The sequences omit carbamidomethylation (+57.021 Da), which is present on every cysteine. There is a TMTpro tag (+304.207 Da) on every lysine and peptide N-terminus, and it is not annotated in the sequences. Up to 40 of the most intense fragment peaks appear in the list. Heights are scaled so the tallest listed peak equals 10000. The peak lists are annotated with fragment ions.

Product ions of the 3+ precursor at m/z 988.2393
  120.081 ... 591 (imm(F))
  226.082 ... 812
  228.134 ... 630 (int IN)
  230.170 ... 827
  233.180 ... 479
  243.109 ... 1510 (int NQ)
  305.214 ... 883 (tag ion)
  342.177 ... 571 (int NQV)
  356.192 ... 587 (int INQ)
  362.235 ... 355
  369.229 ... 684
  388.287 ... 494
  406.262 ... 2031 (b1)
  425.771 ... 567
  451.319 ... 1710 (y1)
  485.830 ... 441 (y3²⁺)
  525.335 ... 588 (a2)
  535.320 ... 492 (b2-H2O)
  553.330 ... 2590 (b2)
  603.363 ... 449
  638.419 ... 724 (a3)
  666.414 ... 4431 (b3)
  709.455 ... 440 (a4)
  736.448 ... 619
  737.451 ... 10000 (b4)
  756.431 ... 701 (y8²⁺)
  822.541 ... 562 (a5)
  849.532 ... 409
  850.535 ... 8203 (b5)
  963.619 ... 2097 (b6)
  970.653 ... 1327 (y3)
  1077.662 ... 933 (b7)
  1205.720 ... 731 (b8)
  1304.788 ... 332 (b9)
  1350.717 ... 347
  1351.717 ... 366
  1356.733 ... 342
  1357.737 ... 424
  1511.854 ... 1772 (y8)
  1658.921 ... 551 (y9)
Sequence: TFLALINQVFPAEEDSKK
Confidence in the match: 99%
Modified residues: only the fixed ones | Formula: C118[13C]21H223N25[15N]6O38 | Monoisotopic mass: 2961.6997 Da | Backbone bonds with an ion: 12 of 17 | Organism: Rattus norvegicus

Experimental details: Organism(s): Rattus norvegicus. Recorded for this sample: material: whole brain. The peptides result from digestion with trypsin. These are HCD spectra acquired on Orbitrap Fusion.